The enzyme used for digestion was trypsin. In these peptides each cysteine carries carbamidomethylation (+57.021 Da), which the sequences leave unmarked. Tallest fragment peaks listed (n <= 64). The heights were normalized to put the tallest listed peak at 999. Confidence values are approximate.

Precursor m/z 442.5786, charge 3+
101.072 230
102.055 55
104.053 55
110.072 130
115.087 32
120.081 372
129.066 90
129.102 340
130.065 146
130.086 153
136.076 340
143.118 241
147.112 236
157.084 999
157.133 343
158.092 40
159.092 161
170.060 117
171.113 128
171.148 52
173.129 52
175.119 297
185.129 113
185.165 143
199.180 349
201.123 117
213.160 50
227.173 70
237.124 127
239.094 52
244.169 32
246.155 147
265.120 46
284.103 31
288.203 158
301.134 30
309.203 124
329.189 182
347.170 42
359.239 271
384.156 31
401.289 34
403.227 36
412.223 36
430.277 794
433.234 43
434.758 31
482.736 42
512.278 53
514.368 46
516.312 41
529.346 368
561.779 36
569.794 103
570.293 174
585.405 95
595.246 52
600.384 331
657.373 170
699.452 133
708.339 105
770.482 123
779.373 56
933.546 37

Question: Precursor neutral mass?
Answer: 1324.714 Da, the result of (m/z minus 1.00728) times 3.

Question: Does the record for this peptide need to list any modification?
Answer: No, none.

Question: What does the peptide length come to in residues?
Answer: Residue count: 13.

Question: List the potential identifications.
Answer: GATYYGIAVALAR 0.99

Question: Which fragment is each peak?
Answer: 175.12 = y1, 246.16 = y2, 359.24 = y3, 430.28 = y4, 529.35 = y5, 600.38 = y6, 770.48 = y8, 933.55 = y9, 129.07 = b2, 158.09 = y1-NH3, 595.25 = b6-H2O, 708.34 = b7-H2O, 779.37 = b8-H2O, 101.07 = a2, 384.16 = YYG internal, 136.08 = imm. Y

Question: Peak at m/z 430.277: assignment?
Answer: The signal at m/z 430.277 corresponds to y4, namely the last 4 residues (ALAR), charge 1+.

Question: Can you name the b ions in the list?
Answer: b2.

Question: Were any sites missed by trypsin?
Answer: Missed sites: 0.

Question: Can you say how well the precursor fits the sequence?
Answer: Calculated m/z 442.5786 implies an error of 0.0 ppm.